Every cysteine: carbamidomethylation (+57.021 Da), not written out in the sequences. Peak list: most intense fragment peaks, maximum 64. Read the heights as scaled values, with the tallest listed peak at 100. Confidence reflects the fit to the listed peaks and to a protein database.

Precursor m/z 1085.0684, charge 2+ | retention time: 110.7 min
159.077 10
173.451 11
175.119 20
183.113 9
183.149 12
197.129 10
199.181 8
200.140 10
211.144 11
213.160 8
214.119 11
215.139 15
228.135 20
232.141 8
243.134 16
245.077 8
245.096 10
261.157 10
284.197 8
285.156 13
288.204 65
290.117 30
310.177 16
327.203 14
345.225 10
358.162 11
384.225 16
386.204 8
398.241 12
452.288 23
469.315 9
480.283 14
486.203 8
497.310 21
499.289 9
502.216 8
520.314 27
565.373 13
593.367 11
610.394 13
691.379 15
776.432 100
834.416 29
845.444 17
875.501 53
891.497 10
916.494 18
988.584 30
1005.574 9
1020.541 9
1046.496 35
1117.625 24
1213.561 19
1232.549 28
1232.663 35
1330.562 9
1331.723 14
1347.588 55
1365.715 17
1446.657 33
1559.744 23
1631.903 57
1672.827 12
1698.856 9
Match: LGLNVLLVN[Deamidated]GEPDQMTEIGR
Certainty: 0.99
Modifications: deamidation on N9; Explained intensity: 30%; Bonds covered: 11 of 19; Taxon: Fusobacterium nucleatum; Precursor neutral mass: 2168.122 Da
Annotated peaks: 1347.59 -> y12 | 1046.50 -> y9 | 1446.66 -> y13 | 834.42 -> y7 | 1559.74 -> y14 | 497.31 -> b5 | 175.12 -> y1 | 384.23 -> GLNV internal | 327.20 -> LNV internal | 480.28 -> b5-NH3 | 610.39 -> b6 | 285.16 -> GLN internal | 1672.83 -> y15 | 398.24 -> b4 | 593.37 -> b6-NH3 | 345.23 -> y3 | 469.32 -> a5 | 1330.56 -> y12-NH3 | 284.20 -> b3 | 232.14 -> y2

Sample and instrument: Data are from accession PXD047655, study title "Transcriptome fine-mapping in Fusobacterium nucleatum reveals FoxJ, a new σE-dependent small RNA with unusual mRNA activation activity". The sample was prepared from Fusobacterium nucleatum subsp. nucleatum ATCC 23726. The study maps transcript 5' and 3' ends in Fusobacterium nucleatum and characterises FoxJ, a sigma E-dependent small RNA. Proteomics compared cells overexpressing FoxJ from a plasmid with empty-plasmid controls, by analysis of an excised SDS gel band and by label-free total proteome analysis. Experimental condition: strain: ATCC 23726; material: cells; genome: NZ_CP028109.1. Enzyme: trypsin. Mass spectrometer: Orbitrap Fusion. Fragmentation method: HCD.